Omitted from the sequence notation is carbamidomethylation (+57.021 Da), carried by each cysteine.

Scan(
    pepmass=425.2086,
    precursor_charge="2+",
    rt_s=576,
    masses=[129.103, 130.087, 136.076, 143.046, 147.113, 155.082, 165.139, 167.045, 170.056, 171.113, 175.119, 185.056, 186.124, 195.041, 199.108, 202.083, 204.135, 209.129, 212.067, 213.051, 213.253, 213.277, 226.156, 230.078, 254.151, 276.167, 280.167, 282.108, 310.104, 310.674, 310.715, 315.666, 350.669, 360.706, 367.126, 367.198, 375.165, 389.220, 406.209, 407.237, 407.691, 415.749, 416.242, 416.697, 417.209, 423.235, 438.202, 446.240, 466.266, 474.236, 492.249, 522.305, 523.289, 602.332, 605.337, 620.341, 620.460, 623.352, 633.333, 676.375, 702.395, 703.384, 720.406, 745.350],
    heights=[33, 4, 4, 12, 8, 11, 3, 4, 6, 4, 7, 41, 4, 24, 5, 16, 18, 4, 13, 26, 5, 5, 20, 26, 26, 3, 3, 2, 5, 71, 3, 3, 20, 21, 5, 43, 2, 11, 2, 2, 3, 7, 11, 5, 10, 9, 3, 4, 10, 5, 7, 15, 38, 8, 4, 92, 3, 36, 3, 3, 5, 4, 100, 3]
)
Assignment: DNPGVYGK 0.99
Chemical formula: C37H56N10O13
Calculated monoisotopic mass: 848.4028 Da
Mass error: -0.2 ppm
Explained intensity: 51%
Backbone bonds with an ion: 6 of 7
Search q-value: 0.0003
Organism: Danio rerio
Neutral mass: 848.403 Da
Fragment matches: [(129.103, "y1-H2O"), (130.087, "y1-NH3"), (136.076, "imm. Y"), (147.113, "y1"), (155.082, "int. PG"), (186.124, "y2-H2O"), (202.083, "a2"), (204.135, "y2"), (212.067, "b2-H2O"), (213.051, "b2-NH3"), (230.078, "b2"), (254.151, "int. PGV"), (310.104, "b3-NH3"), (310.674, "y6 2+"), (367.126, "b4-NH3"), (367.198, "y3"), (416.697, "precursor-NH3 2+"), (466.266, "y4"), (474.236, "int. PGVYG"), (523.289, "y5"), (620.341, "y6")]

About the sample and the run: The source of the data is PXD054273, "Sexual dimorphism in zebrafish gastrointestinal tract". The sample is from Danio rerio. Sample conditions: material: gastrointestinal tract. The protein sample was treated with trypsin for digestion. The spectra come from Q Exactive HF, and fragmentation was by HCD.